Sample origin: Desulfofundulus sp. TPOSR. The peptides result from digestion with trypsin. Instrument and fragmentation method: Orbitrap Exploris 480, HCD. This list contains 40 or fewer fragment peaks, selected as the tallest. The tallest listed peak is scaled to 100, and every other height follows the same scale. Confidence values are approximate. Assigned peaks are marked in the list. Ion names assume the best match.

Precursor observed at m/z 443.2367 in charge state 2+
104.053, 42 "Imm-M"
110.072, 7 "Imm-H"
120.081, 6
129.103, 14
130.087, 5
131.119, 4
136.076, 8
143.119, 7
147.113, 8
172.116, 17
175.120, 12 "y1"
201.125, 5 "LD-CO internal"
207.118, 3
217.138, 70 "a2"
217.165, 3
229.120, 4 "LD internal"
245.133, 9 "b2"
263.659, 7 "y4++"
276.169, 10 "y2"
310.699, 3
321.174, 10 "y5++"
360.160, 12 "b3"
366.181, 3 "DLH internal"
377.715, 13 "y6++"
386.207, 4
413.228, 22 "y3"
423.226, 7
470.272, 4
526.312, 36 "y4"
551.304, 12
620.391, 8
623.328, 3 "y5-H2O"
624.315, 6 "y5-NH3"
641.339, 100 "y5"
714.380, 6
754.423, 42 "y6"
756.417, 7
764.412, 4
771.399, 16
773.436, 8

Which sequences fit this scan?
MLDLHTR
Match confidence: 99%

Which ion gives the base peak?
The m/z 641.339 peak is y5, meaning the last 5 residues (DLHTR), charge 1+.